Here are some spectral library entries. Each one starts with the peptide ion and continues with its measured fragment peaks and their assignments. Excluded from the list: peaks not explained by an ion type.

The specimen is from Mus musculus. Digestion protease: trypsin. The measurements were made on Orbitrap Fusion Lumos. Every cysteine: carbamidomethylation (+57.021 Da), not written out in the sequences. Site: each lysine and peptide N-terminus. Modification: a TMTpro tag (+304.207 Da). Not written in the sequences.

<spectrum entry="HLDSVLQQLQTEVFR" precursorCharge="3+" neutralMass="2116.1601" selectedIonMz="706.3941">
<mz_values>120.080 175.118 242.149 305.214 322.187 421.255 442.272 555.357 651.345 670.383 729.421 739.404 757.415 762.377 779.403 828.488 838.472 856.483 892.487 969.567 1003.519 1020.544 1097.624 1131.576 1148.603 1261.686</mz_values>
<intensity_values>167 192 103 168 83 84 426 108 243 752 118 999 971 89 379 408 484 450 444 264 134 407 117 198 359 195</intensity_values>
<ann>"imm(F)" "y1" "internal LQ" "whole tag" "y2" "y3" "b1" "b2" "y5" "b3" "a4" "b4-18" "b4" "y6-17" "y6" "a5" "b5-18" "b5" "y7" "b6" "y8-17" "y8" "b7" "y9-17" "y9" "y10"</ann>
</spectrum>
ID confidence: confident

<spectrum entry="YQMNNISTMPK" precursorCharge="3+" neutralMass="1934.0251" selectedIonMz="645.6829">
<mz_values>136.075 274.690 305.214 440.282 451.319 468.277 548.372 596.335 727.375 841.418 938.435 955.460</mz_values>
<intensity_values>616 101 424 118 999 339 846 634 274 230 132 547</intensity_values>
<ann>"imm(Y)" "y2^2+" "whole tag" "a1" "y1" "b1" "y2" "b2" "b3" "b4" "b5-17" "b5"</ann>
</spectrum>
ID confidence: confident

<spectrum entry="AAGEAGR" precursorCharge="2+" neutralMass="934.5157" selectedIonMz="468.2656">
<mz_values>112.087 158.092 175.119 215.114 232.140 258.108 286.150 303.177 305.214 329.145 348.256 376.251 447.288 472.215 489.241 504.310 543.252 560.278 605.357 633.352 935.522</mz_values>
<intensity_values>179 539 975 273 166 256 274 999 219 148 101 289 201 136 140 302 139 202 181 608 852</intensity_values>
<ann>"imm(R-17)" "y1-17" "y1" "y2-17" "y2" "internal AGE" "y3-17" "y3" "whole tag" "internal AGEA" "a1" "b1" "b2" "y5-17" "y5" "b3" "y6-17" "y6" "a4" "b4" "p"</ann>
</spectrum>
ID confidence: confident